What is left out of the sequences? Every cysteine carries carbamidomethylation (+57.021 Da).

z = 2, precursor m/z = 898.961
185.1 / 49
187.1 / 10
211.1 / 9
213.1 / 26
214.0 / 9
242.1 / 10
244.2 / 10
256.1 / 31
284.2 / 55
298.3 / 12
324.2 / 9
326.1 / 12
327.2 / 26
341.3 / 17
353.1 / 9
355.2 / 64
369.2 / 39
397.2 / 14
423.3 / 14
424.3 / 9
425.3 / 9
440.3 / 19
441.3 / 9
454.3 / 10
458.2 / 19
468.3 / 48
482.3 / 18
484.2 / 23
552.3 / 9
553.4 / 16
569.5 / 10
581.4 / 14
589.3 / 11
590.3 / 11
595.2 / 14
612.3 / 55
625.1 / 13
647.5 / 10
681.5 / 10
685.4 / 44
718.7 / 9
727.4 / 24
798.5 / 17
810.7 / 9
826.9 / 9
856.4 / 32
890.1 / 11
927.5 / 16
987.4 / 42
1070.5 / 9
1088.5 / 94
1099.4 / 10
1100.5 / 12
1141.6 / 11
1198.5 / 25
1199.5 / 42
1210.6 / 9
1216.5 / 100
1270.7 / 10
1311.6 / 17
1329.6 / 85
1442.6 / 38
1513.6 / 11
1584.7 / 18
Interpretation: VIAALLQTMEDQGNQR(+10.01)
Estimated confidence: 99%
Could also be: none
Elemental formula: C68[13C]6H127N19[15N]4O26S; Calculated monoisotopic mass: 1795.9126 Da; Bonds covered: 11 of 15; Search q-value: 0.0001; Protein match: Importin-5 (IPO5, O00410); Measured neutral mass: 1795.907 Da
Explained peaks:
y4 484.2
y5 612.3
y6 727.4
y7 856.4
y8 987.4
y9 1088.5
y10 1216.5
y11 1329.6
y12 1442.6
y13 1513.6
y14 1584.7
b2 213.1
b3 284.2
b4 355.2
b5 468.3
b6 581.4
y5-NH3 595.2
y10-H2O 1198.5
y10-NH3 1199.5
y11-H2O 1311.6
a3 256.1
a4 327.2
a5 440.3
a6 553.4
a7 681.5
y1 or a2 185.1
y9-H2O or b10 1070.5
precursor-H2O(2+) 890.1

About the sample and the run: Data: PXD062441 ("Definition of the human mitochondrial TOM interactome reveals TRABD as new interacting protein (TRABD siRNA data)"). The sample material stems from Homo sapiens. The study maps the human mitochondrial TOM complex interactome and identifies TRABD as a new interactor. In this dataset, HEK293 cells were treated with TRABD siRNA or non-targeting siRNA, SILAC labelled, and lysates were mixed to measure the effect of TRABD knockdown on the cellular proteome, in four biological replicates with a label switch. Sample conditions: strain: HEK293 Flp-In T-REx; material: whole cell lysate; medium: SILAC DMEM high glucose with 10% dialyzed FBS; time: 72 h after siRNA transfection; silac mix: TRABD siRNA versus non-targeting siRNA. The protease here was trypsin. Tandem mass spectra were obtained on Orbitrap Ascend by means of HCD fragmentation. Fragment masses are of low resolution, good to about 0.5 m/z.